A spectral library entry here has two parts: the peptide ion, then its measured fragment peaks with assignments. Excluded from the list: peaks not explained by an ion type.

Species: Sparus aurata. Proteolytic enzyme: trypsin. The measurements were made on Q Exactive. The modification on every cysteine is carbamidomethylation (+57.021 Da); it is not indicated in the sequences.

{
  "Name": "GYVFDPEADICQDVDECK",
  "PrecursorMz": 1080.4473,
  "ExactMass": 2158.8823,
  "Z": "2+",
  "msms": [[193.097, 569, "a2"], [221.092, 940, "b2"], [227.102, 297, "internal-PE"], [245.077, 119, "internal-DE"], [307.142, 251, "y2"], [320.160, 639, "b3"], [362.169, 201, "internal-VFD"], [413.165, 223, "internal-DPEA"], [551.211, 308, "y4"], [765.305, 229, "y6"], [893.365, 189, "y7"], [1053.393, 554, "y8"], [1166.483, 290, "y9"], [1281.499, 283, "y10"], [1352.542, 398, "y11"], [1481.581, 147, "y12"], [1578.637, 999, "y13"]]
}
Confidence: high

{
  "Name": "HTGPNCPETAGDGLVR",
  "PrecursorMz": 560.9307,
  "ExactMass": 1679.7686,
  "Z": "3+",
  "msms": [[133.043, 420, "imm C(cam)"], [175.120, 418, "y1"], [227.102, 352, "internal-PE"], [239.114, 339, "b2"], [254.119, 269, "b5^2"], [444.292, 691, "y4"], [507.230, 468, "b5"], [616.341, 999, "y6"], [667.258, 706, "b6"], [687.375, 808, "y7"], [788.423, 699, "y8"], [1014.528, 361, "y10"]]
}
Confidence: high

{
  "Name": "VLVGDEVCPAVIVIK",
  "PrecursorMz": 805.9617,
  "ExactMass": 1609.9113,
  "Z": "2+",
  "msms": [[129.102, 137, "y1-H2O"], [147.112, 237, "y1"], [185.164, 702, "a2"], [213.159, 999, "b2"], [260.196, 129, "y2"], [268.164, 136, "internal-PAV"], [272.123, 121, "internal-VGD"], [312.227, 119, "b3"], [401.165, 153, "internal-VGDE"], [428.193, 220, "internal-VCPA"], [472.347, 98, "y4"], [613.316, 114, "b6"], [739.504, 411, "y7"], [899.533, 402, "y8"], [998.608, 194, "y9"], [1299.693, 303, "y12"]]
}
Confidence: high